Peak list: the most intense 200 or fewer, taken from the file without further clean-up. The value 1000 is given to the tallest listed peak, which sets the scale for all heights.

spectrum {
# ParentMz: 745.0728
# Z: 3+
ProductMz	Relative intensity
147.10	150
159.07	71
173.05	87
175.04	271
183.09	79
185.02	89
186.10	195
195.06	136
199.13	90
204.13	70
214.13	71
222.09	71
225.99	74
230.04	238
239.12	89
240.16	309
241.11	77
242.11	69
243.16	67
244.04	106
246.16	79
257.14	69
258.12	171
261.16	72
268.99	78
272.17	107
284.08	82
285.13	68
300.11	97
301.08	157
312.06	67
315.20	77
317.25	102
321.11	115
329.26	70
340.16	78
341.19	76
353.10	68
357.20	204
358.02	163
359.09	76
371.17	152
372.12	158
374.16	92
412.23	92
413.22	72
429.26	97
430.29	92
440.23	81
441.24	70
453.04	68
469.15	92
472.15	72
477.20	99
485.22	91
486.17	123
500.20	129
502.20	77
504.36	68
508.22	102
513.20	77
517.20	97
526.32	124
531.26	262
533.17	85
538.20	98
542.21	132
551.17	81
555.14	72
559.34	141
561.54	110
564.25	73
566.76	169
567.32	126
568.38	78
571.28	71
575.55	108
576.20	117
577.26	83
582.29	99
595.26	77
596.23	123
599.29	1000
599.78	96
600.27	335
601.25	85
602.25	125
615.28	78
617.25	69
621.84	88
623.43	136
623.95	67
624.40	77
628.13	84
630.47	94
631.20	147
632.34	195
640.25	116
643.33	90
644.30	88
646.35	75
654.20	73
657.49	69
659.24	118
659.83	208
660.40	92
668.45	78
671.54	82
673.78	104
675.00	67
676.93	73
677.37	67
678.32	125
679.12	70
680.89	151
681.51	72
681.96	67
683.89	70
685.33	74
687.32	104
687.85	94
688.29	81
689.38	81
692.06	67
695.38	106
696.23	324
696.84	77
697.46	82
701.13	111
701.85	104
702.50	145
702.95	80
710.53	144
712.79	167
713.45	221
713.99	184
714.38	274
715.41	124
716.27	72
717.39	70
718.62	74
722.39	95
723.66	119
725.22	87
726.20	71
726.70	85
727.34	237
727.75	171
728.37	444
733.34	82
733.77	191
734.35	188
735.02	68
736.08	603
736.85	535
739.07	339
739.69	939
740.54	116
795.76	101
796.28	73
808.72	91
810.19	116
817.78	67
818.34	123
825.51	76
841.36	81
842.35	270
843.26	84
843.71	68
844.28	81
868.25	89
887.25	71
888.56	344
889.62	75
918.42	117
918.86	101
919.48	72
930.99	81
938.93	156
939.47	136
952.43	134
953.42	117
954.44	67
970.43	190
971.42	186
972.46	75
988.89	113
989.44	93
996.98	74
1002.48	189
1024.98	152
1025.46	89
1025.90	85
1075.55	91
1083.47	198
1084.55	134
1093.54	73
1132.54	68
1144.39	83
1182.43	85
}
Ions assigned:
- y1, 175.04
- b2-H2O, 240.16
- y2, 246.16
- b2, 258.12
- a3, 329.26
- b3-NH3, 340.16
- b3, 357.20
- y3, 374.16
- b4-H2O, 440.23
- y4-NH3, 485.22
- y4, 502.20
- b9^2, 526.32
- y9^2, 542.21
- y5-NH3, 582.29
- b5, 595.26
- y5, 599.29
- b11^2 or y11-H2O^2, 632.34
- b6-H2O, 678.32
- b6 or b12^2, 696.23
- y6, 714.38
- y6 M+1, 715.41
- p-H2O^3, 739.07
- y7, 842.35
- y7 M+1, 843.26
- y15^2, 888.56
- y16^2, 938.93
- b8 or y8-H2O, 952.43
- y8, 970.43
- y9, 1083.47
- y9 M+1, 1084.55
Shortlist:
1) EKVTHTQKVVLQQDPQQAR (99%)
Modifications: none
Formula: C95H161N31O31
Mass error: -0.4 ppm
Share of listed intensity explained: 23%
Bonds covered: 14 of 18
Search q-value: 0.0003
Taxon: Homo sapiens
Stretches of unproven order: E1-K2, T6-V9

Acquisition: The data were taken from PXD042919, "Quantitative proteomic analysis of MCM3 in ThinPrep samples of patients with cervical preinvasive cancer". Source species: Homo sapiens. Experimental condition: material: cervical cytology cells (ThinPrep liquid-based sample); method: Orbitrap Fusion Lumos, DDA. The protease used was trypsin. The fragment scans are low resolution (about ±0.5 m/z).